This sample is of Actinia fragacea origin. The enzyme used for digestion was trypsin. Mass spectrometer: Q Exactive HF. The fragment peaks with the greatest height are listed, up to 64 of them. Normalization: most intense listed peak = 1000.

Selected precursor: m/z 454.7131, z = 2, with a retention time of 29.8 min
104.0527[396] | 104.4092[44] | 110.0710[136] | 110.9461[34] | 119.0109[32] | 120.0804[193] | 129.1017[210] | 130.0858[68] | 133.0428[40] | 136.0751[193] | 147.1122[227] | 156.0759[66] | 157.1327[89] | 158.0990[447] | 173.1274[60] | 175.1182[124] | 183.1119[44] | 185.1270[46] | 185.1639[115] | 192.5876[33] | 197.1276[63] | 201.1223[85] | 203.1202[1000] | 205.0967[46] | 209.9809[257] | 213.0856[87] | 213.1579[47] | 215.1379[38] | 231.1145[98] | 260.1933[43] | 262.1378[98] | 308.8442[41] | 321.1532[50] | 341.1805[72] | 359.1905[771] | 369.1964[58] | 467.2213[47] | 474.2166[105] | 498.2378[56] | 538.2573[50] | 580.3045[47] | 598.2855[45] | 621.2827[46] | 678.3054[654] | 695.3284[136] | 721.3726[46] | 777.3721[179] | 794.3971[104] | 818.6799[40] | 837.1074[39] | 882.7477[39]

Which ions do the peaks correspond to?
147.1122: y1, 262.1378: y2, 359.1905: y3, 474.2166: y4, 621.2827: y5, 678.3054: y6, 777.3721: y7, 231.1145: b2, 129.1017: y1-H2O, 130.0858: y1-NH3, 341.1805: y3-H2O, 203.1202: a2, 205.0967: internal GF, 213.0856: internal DP, 104.0527: imm M, 120.0804: imm F

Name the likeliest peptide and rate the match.
MVGFDPDK
Match confidence: almost certain

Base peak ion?
m/z 203.1202 is a2: the first 2 residues (MV), charge 1+, minus CO.

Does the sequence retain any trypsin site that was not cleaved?
No missed cleavages.

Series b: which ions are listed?
b2.